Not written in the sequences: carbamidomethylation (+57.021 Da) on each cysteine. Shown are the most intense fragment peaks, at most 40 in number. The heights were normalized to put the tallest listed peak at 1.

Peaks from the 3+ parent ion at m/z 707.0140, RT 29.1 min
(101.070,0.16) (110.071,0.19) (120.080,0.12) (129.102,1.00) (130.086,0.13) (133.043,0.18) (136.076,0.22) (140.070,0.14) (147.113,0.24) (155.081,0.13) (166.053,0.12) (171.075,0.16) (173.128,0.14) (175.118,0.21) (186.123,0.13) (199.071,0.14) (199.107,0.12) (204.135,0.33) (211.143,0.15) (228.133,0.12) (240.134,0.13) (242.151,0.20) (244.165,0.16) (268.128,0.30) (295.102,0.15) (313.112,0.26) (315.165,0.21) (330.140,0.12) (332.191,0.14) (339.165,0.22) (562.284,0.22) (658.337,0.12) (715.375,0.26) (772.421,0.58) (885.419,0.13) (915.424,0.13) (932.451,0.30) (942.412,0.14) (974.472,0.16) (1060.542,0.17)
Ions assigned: y1-H2O = 129.102 | y7 = 772.421 | y2 = 204.135 | y8 = 932.451 | b3-NH3 = 313.112 | y14++ = 715.375 | y1 = 147.113 | y5 = 562.284 | y3-NH3 = 315.165 | immonium C(cam) = 133.043 | y9 = 1060.542 | a1 = 101.070 | int PL = 211.143 | y3 = 332.191 | b2-NH3 = 199.071 | b10-H2O = 942.412 | y1-NH3 = 130.086 | y8-NH3 = 915.424 | y2-H2O = 186.123 | b17-H2O++ = 885.419 | b3 = 330.140 | y6-NH3 = 658.337 | int LGG = 228.133
Peptide: QSNCSLGGVGVKCPLTEQGK
Conf.: probable, 90%
Modified residues: only the fixed ones; Formula: C86H147N27O31S2; Bond coverage: 9 of 19; Precursor neutral mass: 2118.020 Da

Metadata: Note that fragmentation was by HCD. Source: synthetic peptides.